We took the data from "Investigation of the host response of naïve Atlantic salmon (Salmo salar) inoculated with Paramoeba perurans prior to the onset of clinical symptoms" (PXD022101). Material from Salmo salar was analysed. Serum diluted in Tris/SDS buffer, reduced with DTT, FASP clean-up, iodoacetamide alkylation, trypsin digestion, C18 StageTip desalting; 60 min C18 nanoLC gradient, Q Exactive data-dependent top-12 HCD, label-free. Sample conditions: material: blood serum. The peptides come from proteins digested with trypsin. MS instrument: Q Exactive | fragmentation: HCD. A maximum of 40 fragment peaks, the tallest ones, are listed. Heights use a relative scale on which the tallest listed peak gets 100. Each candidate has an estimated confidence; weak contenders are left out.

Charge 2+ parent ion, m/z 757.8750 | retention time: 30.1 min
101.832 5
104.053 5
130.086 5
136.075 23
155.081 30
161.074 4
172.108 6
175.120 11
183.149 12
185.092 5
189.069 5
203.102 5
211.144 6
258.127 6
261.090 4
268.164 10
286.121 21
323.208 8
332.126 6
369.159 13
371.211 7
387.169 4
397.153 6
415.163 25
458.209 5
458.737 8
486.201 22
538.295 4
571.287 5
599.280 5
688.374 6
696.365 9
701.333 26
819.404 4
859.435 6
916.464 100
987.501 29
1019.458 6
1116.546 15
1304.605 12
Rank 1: IPGMEAPMSQAQVR
Est. probability: 99%
Could also be: none close
PTMs: none; Molecular formula: C63H107N19O20S2; Monoisotopic mass: 1513.7381 Da; Precursor error: -1.8 ppm; Share of listed intensity explained: 76%; Cleavages seen: 9 of 13; Source protein: Coagulation factor VIIi (f7i, A0ABM3D8P3); Protein's organism: Salmo salar; Precursor neutral mass: 1513.735 Da; Order not shown by the fragments: S9-V13
What each peak is: y1 +R (175.120), y6 (688.374), y7 +M (819.404), y8 +P (916.464), y8 2+ (458.737), y9 +A (987.501), y10 +E (1116.546), y12 +GM (1304.605), y13 2+ +P (701.333), b2 +IP (211.144), b3 +G (268.164), b6 +MEA (599.280), a2 (183.149), a6 (571.287), internal PG (155.081), internal GM-CO (161.074), internal GM (189.069), internal ME (261.090), internal PGM (286.121), internal MEA (332.126), internal APMS (387.169), internal PGME (415.163), internal PGMEA (486.201), Imm-M (104.053)